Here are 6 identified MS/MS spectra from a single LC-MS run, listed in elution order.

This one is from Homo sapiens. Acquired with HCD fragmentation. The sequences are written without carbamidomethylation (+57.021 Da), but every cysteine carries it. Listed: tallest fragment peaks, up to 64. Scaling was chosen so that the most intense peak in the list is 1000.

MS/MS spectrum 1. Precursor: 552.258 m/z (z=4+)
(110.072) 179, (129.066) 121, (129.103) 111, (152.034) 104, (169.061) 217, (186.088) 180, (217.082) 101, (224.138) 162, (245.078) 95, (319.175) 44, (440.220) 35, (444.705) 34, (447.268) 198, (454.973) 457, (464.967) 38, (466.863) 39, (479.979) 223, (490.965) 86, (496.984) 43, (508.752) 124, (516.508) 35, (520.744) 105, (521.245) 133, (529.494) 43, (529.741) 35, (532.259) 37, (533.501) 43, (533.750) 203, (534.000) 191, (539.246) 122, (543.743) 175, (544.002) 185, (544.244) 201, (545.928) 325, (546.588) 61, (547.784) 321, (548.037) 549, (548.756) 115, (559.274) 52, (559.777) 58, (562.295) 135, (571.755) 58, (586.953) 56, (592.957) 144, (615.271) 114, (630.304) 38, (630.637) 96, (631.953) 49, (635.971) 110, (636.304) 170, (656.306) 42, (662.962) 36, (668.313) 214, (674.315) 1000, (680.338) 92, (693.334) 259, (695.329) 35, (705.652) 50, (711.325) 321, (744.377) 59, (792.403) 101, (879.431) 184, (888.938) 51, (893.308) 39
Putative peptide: GQDESSDKEITHSVMDSGRK
Certainty: 99%
Mods: none | Chemical formula: C87H144N28O37S | Theoretical neutral mass: 2204.9968 Da | Bonds covered: 11 of 19 | Observed mass: 2205.003 Da | Order taken from the database: G1-Q2, S5-K8, E9-I10, S17-K20
Fragment ions: 110.072 -> imm. H | 129.103 -> y1-H2O | 169.061 -> b2-NH3 | 186.088 -> b2 | 224.138 -> y4²⁺ | 440.220 -> y8²⁺ | 447.268 -> y4 | 508.752 -> y9²⁺ | 559.274 -> y10²⁺ | 559.777 -> y10²⁺ isotope | 562.295 -> y5 | 592.957 -> y16³⁺ | 635.971 -> y17³⁺ | 636.304 -> y17³⁺ isotope | 674.315 -> y18³⁺ | 680.338 -> y12²⁺ | 693.334 -> y6 | 792.403 -> y7 | 879.431 -> y8 | 888.938 -> y16²⁺

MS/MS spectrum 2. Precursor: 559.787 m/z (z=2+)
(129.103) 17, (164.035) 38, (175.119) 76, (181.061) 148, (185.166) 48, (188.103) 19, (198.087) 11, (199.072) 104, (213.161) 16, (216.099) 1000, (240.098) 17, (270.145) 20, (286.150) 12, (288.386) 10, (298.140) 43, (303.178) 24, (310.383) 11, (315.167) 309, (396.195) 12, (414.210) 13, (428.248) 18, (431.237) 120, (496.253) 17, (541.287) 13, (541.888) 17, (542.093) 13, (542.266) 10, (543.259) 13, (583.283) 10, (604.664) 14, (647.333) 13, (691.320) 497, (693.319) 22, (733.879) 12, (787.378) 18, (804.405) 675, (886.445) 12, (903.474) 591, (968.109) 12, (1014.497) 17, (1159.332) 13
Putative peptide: SQVLMEQQR
Certainty: 99%
Mods: none | Chemical formula: C45H79N15O16S | Theoretical neutral mass: 1117.5550 Da | Bonds covered: 6 of 8 | Observed mass: 1117.559 Da | Order taken from the database: S1-Q2, M5-E6
Fragment ions: 175.119 -> y1 | 185.166 -> internal VL-CO | 188.103 -> a2 | 198.087 -> b2-H2O | 199.072 -> b2-NH3 | 213.161 -> internal VL | 216.099 -> b2 | 286.150 -> y2-NH3 | 298.140 -> b3-NH3 | 303.178 -> y2 | 315.167 -> b3 | 414.210 -> y3-NH3 | 428.248 -> b4 | 431.237 -> y3 | 541.287 -> b5-H2O | 542.266 -> b5-NH3 | 543.259 -> y4-NH3 | 691.320 -> y5 | 787.378 -> y6-NH3 | 804.405 -> y6 | 886.445 -> y7-NH3 | 903.474 -> y7 | 1014.497 -> y8-NH3

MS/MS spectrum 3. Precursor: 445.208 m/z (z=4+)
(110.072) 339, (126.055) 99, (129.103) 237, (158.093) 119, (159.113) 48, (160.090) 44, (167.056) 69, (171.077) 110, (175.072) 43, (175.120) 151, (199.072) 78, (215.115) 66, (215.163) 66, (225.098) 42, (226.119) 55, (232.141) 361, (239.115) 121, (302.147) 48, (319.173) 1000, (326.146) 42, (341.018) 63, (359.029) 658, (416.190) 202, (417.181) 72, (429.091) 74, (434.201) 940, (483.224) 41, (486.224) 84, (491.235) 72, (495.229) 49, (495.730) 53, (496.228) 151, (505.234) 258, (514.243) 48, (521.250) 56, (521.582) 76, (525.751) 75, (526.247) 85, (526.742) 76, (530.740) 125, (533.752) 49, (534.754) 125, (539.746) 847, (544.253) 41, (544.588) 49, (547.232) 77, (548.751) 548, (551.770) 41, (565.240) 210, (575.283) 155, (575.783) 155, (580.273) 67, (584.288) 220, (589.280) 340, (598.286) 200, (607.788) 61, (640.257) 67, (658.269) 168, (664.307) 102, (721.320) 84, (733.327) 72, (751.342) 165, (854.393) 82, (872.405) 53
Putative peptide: ESSDKEITHSVMDSGR
Certainty: 99%
Mods: none | Chemical formula: C70H116N22O30S | Theoretical neutral mass: 1776.7948 Da | Bonds covered: 11 of 15 | Observed mass: 1776.803 Da | Order taken from the database: E1-S2, S3-K5, T8-H9
Fragment ions: 110.072 -> imm. H | 158.093 -> y1-NH3 | 160.090 -> y3²⁺ | 175.072 -> internal SS | 175.120 -> y1 | 199.072 -> b2-H2O | 215.115 -> y2-NH3 | 225.098 -> internal HS | 232.141 -> y2 | 239.115 -> internal TH | 302.147 -> y3-NH3 | 319.173 -> y3 | 326.146 -> internal THS | 416.190 -> y4-H2O | 434.201 -> y4 | 486.224 -> y9-H2O²⁺ | 495.229 -> y9²⁺ | 495.730 -> y9²⁺ isotope | 505.234 -> b9-H2O²⁺ | 514.243 -> b9²⁺ | 521.250 -> y14³⁺ | 521.582 -> y14³⁺ isotope | 547.232 -> b5 | 548.751 -> b10-H2O²⁺ | 551.770 -> y10²⁺ | 565.240 -> y5 | 598.286 -> b11-H2O²⁺ | 658.269 -> b6-H2O | 664.307 -> y6 | 721.320 -> b13-H2O²⁺ | 733.327 -> y7-H2O | 751.342 -> y7 | 872.405 -> b8-H2O

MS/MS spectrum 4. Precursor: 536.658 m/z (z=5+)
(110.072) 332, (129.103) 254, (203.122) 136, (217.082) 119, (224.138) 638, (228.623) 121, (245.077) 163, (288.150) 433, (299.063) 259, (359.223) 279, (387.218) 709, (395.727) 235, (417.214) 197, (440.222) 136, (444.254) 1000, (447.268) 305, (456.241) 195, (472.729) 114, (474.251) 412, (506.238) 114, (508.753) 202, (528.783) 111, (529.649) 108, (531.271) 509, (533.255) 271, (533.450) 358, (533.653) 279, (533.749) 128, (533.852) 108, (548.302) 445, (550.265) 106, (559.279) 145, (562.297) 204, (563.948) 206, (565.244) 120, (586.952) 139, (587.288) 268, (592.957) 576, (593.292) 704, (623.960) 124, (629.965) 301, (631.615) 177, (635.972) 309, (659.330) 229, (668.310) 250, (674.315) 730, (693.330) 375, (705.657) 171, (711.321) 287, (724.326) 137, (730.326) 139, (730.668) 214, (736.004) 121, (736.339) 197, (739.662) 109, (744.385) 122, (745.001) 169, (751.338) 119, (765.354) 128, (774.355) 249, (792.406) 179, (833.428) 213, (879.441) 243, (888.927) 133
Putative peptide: RMVSGQDESSDKEITHSVMDSGRK
Certainty: 99%
Mods: none | Chemical formula: C106H179N35O42S2 | Theoretical neutral mass: 2678.2388 Da | Bonds covered: 16 of 23 | Observed mass: 2678.254 Da | Order taken from the database: R1-M2, S10-D11, K12-I14, S21-K24
Fragment ions: 110.072 -> imm. H | 129.103 -> y1-H2O | 217.082 -> internal ES | 224.138 -> y4²⁺ | 228.623 -> b4-H2O²⁺ | 245.077 -> internal DE | 288.150 -> b2 | 359.223 -> a3 | 387.218 -> b3 | 440.222 -> y8²⁺ | 447.268 -> y4 | 456.241 -> b4-H2O | 474.251 -> b4 | 508.753 -> y9²⁺ | 531.271 -> b5 | 533.255 -> prec-NH3⁵⁺ | 550.265 -> y10-H2O²⁺ | 559.279 -> y10²⁺ | 562.297 -> y5 | 563.948 -> y15³⁺ | 592.957 -> y16³⁺ | 593.292 -> y16³⁺ isotope | 635.972 -> y17³⁺ | 659.330 -> b6 | 674.315 -> y18³⁺ | 693.330 -> y6 | 736.004 -> y20³⁺ | 736.339 -> y20³⁺ isotope | 744.385 -> y13²⁺ | 745.001 -> b20³⁺ | 774.355 -> b7 | 792.406 -> y7 | 879.441 -> y8 | 888.927 -> y16²⁺

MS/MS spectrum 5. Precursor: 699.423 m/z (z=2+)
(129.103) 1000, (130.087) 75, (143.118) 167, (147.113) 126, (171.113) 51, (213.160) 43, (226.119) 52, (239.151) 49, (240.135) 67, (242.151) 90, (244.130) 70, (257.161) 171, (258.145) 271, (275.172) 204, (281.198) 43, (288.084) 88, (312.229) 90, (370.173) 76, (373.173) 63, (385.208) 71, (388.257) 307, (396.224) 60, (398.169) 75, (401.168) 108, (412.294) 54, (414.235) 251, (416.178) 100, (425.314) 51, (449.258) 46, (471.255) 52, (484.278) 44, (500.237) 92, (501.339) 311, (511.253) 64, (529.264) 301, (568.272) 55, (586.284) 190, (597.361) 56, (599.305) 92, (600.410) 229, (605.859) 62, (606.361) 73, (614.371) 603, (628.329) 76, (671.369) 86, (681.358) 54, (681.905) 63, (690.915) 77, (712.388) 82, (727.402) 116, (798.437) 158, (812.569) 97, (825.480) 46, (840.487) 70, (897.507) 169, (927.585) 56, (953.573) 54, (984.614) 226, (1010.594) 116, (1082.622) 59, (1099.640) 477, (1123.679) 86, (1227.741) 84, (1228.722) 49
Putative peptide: GLKDGDIVVLLQK
Certainty: 99%
Mods: none | Chemical formula: C63H112N16O19 | Theoretical neutral mass: 1396.8290 Da | Bonds covered: 10 of 12 | Observed mass: 1396.831 Da | Order taken from the database: G1-L2, I7-V8
Fragment ions: 129.103 -> y1-H2O | 130.087 -> y1-NH3 | 143.118 -> a2 | 147.113 -> y1 | 171.113 -> b2 | 213.160 -> internal IV | 242.151 -> internal LQ | 244.130 -> internal KD | 257.161 -> y2-H2O | 258.145 -> y2-NH3 | 275.172 -> y2 | 281.198 -> b3-H2O | 288.084 -> internal DGD | 312.229 -> internal IVV | 385.208 -> internal GDIV | 388.257 -> y3 | 396.224 -> b4-H2O | 401.168 -> internal DGDI | 414.235 -> b4 | 416.178 -> internal KDGD | 425.314 -> internal IVVL | 449.258 -> b9²⁺ | 471.255 -> b5 | 501.339 -> y4 | 568.272 -> b6-H2O | 586.284 -> b6 | 600.410 -> y5 | 605.859 -> y11-NH3²⁺ | 606.361 -> y11-NH3²⁺ isotope | 614.371 -> y11²⁺ | 681.358 -> b7-H2O | 690.915 -> prec-NH3²⁺ | 798.437 -> b8 | 812.569 -> y7 | 897.507 -> b9 | 927.585 -> y8 | 984.614 -> y9 | 1010.594 -> b10 | 1082.622 -> y10-NH3 | 1099.640 -> y10 | 1123.679 -> b11 | 1227.741 -> y11

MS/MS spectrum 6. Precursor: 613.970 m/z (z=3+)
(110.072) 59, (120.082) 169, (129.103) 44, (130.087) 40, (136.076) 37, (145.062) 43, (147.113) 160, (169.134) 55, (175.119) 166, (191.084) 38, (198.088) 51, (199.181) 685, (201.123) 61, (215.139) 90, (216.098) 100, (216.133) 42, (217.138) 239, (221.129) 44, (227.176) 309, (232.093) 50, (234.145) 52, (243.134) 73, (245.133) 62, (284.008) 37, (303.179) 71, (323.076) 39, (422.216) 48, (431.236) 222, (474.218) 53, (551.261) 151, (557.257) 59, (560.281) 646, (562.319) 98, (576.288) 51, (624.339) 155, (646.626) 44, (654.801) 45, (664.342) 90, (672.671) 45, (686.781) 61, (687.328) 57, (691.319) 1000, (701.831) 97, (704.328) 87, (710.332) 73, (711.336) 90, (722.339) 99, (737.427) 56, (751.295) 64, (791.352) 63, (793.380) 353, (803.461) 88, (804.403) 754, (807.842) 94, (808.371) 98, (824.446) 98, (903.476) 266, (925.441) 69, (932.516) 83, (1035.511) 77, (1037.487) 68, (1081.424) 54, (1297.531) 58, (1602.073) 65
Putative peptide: SGSLETFSQVLMEQQR
Certainty: 99%
Mods: none | Chemical formula: C77H126N22O28S | Theoretical neutral mass: 1838.8833 Da | Bonds covered: 11 of 15 | Observed mass: 1838.888 Da | Order taken from the database: S1-G2, L4-E5, T6-F7, S8-Q9
Fragment ions: 120.082 -> imm. F | 145.062 -> b2 | 175.119 -> y1 | 198.088 -> internal SQ-H2O | 201.123 -> internal SL | 215.139 -> internal LE-CO | 216.098 -> internal SQ | 217.138 -> internal LM-CO | 232.093 -> b3 | 243.134 -> internal LE | 245.133 -> internal LM | 303.179 -> y2 | 431.236 -> y3 | 474.218 -> b5 | 557.257 -> b6-H2O | 560.281 -> y4 | 691.319 -> y5 | 704.328 -> b7-H2O | 722.339 -> b7 | 791.352 -> b8-H2O | 804.403 -> y6 | 903.476 -> y7